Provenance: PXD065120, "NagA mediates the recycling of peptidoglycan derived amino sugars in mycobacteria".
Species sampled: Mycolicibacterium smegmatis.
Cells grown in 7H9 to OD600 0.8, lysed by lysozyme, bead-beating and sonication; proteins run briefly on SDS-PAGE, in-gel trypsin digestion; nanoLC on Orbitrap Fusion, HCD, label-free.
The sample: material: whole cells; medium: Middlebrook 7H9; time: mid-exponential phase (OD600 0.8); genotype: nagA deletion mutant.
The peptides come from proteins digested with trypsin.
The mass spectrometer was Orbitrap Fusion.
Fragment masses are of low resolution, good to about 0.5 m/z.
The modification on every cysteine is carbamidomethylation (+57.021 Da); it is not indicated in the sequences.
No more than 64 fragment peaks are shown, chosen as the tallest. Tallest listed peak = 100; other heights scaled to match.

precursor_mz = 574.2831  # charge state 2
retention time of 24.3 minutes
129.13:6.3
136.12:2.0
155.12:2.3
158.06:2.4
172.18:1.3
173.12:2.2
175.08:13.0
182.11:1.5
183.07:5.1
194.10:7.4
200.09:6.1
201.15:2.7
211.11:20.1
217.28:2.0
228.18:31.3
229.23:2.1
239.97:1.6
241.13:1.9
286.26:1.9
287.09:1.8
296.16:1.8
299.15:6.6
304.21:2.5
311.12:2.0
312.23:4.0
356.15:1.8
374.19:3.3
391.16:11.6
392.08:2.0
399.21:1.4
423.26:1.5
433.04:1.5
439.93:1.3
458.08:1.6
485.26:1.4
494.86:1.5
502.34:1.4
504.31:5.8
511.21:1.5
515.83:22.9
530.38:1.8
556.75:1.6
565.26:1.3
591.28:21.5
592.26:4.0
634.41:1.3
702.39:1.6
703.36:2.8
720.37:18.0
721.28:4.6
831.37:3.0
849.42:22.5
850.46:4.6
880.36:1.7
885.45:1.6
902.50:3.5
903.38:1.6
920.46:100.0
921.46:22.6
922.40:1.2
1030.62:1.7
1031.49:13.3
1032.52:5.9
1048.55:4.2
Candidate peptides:
1. VQAEESLSER | confident, 99%
Elemental formula: C46H78N14O20 | Calculated mass: 1146.5517 Da | Explained intensity: 82% | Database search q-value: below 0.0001 | Order not shown by the fragments: none
Matched peaks:
- y1-NH3, 158.06
- y1, 175.08
- a2, 200.09
- b2-NH3, 211.11
- b2, 228.18
- b3, 299.15
- y2, 304.21
- y3-NH3, 374.19
- y3, 391.16
- y3 isotope, 392.08
- y4, 504.31
- y9-H2O++, 515.83
- y5, 591.28
- y5 isotope, 592.26
- y6-NH3, 703.36
- y6, 720.37
- y6 isotope, 721.28
- y7-H2O, 831.37
- y7, 849.42
- y7 isotope, 850.46
- y8-H2O, 902.50
- y8, 920.46
- y8 isotope, 921.46
- y9-NH3, 1031.49
- y9-NH3 isotope, 1032.52
- y9, 1048.55